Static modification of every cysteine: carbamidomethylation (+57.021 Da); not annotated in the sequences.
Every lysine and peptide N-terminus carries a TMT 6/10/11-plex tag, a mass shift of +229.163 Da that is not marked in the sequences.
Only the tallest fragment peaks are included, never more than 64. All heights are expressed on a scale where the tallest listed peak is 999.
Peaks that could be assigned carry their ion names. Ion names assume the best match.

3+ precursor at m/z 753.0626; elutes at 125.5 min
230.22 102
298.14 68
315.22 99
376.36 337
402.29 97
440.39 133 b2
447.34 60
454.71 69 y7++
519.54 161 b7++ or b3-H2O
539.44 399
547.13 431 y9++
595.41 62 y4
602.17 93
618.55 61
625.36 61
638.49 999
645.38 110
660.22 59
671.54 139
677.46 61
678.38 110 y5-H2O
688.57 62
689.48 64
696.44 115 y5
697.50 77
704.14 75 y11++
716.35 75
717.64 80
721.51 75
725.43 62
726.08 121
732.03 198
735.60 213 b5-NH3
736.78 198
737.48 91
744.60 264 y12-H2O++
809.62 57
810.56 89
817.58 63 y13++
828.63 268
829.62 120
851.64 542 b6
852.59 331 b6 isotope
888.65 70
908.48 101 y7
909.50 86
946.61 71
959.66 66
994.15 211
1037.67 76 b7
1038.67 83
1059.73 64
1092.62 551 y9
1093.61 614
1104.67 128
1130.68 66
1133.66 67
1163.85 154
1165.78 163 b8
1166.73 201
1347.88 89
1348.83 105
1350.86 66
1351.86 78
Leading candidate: PLPSQVWQPSPDTWHPR
Certainty: 99%
Alternative assignments: none close
Chemical formula: C102[13C]4H154N27[15N]O27
Calculated mass: 2256.1643 Da
Mass error: +0.8 ppm
Intensity explained: 34%
Bonds covered: 8 of 16
Source protein: Centrosomal protein of 85 kDa (CEP85, Q6P2H3)
Location: 261-277
Residues the ladder does not order: P1-L2, P3-S4, Q5-V6, P9-S10, P11-D12, W14-R17

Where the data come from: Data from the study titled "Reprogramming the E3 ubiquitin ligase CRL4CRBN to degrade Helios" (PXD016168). Source organism: Homo sapiens. Sample details: run type: fraction series; strain: Jurkat; material: cells; health: T-cell acute lymphoblastic leukemia cell line; time: 4 hours; tmt channels: vehicle (DMSO) x3, ALV1 1 µM, ALV2 1 µM; fraction: 18. Digestion: trypsin. MS2 spectra: CID, acquired on Orbitrap Fusion Lumos. Fragment masses are of low resolution, good to about 0.5 m/z.